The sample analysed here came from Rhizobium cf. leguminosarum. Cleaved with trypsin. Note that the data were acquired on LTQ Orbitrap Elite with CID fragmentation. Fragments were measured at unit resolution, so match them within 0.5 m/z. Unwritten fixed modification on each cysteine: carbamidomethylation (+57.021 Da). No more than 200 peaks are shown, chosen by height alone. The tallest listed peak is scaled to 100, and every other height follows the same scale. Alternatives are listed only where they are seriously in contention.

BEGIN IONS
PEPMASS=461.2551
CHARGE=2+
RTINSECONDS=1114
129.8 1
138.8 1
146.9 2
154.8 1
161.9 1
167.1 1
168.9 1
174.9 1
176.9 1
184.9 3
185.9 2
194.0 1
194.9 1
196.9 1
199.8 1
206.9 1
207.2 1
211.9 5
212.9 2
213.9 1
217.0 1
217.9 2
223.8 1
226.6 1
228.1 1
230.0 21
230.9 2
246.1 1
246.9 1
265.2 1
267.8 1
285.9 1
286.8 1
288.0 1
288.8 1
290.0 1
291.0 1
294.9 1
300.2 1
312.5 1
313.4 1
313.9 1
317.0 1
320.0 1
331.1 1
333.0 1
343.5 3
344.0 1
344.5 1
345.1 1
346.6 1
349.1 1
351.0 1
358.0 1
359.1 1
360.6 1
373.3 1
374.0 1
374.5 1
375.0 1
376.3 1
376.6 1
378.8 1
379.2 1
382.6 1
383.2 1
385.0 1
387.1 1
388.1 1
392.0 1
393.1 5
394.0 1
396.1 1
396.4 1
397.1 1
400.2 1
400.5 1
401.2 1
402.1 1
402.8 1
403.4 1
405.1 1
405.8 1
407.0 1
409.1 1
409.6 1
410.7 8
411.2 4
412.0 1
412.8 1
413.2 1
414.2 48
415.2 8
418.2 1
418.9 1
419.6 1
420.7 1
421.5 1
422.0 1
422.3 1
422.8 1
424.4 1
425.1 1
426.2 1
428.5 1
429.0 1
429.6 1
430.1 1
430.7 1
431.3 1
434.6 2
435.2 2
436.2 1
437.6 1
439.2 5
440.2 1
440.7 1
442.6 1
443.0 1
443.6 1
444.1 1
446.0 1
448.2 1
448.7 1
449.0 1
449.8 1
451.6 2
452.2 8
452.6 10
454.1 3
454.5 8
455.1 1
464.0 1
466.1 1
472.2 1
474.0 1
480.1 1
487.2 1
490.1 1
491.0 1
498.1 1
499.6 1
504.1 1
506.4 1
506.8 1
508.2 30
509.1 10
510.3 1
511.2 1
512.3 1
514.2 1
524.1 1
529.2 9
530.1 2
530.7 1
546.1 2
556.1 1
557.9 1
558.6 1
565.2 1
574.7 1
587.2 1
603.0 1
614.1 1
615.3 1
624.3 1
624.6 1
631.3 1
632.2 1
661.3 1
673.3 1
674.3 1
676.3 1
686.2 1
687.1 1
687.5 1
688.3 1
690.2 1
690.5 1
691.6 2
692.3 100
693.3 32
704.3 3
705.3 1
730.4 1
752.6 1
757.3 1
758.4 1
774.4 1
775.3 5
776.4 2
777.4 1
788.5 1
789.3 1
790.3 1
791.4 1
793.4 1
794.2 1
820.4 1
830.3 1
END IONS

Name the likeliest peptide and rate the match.
TKYDPVAK
Match confidence: 99%
Other contenders: none

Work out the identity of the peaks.
- y4, 414.2
- y5, 529.2
- y6, 692.3
- y7^2, 410.7
- b2, 230.0
- b3, 393.1
- b4, 508.2
- b6, 704.3
- b7, 775.3
- b2-H2O, 211.9
- precursor-H2O^2, 452.2
- b3 isotope, 394.0
- y4 isotope, 415.2
- b4 isotope, 509.1
- y5 isotope, 530.1
- y6 isotope, 693.3
- b6 isotope, 705.3
- b7 isotope, 776.4

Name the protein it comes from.
Large ribosomal subunit protein bL33 (rpmG, A0A154ICP1, Rhizobium leguminosarum), residues 37 to 44.

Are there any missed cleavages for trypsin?
It contains 1, located after K2.

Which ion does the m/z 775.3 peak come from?
The peak at m/z 775.3 is the ion b7, which here means the first 7 residues (TKYDPVA), charge 1+.